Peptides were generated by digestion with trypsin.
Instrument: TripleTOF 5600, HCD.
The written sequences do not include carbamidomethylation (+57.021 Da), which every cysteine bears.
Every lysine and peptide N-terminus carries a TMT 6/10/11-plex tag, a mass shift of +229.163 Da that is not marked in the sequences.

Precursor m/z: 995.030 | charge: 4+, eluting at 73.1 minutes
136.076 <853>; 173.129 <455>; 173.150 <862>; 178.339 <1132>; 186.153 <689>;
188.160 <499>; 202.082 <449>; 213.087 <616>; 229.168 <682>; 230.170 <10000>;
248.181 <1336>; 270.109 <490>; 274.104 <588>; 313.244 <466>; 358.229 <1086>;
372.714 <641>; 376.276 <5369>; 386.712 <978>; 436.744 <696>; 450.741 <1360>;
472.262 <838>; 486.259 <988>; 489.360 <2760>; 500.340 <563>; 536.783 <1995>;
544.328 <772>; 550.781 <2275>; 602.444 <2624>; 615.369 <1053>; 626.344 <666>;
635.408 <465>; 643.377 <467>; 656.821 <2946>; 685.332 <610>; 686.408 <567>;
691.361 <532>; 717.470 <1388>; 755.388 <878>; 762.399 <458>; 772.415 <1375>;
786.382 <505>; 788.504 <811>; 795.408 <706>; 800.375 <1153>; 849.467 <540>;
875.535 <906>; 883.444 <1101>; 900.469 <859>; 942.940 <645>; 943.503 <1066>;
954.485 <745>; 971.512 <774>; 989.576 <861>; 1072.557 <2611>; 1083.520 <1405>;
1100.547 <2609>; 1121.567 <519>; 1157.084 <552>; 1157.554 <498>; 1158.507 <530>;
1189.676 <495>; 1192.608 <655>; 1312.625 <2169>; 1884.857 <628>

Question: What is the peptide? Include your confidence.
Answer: QREEQAEPDGTEVADKAAYLQSLNSADLLK
Conf.: near certain, 99%

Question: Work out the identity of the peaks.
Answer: 136.08 is imm Y, 202.08 is internal-NS, 213.09 is internal-PD, 230.17 is intact tag, 270.11 is internal-PDG, 274.10 is internal-DGT, 358.23 is b1, 376.28 is y1, 386.71 is b4^2, 450.74 is b5^2, 486.26 is b6^2, 489.36 is y2, 500.34 is internal-KAA, 544.33 is internal-ADK, 550.78 is b7^2, 602.44 is y3, 615.37 is a3, 626.34 is b3-NH3, 643.38 is b3, 656.82 is b9^2, 685.33 is b10^2, 717.47 is y4, 755.39 is b4-NH3, 772.42 is b4, 788.50 is y5, 795.41 is b18^3, 800.38 is b12^2, 875.54 is y6, 883.44 is b5-NH3, 900.47 is b5, 942.94 is b15^2, 954.49 is b6-NH3, 971.51 is b6, 989.58 is y7, 1072.56 is a7, 1083.52 is b7-NH3, 1100.55 is b7, 1121.57 is b16^2, 1157.08 is b17^2, 1192.61 is b18^2, 1312.63 is b9, 1884.86 is b15

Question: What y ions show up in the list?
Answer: y1, y2, y3, y4, y5, y6 and y7.

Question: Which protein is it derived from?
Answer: Myosin-2 (MYH2, Q9UKX2), residues 371 to 400 (shared; other genes: 1).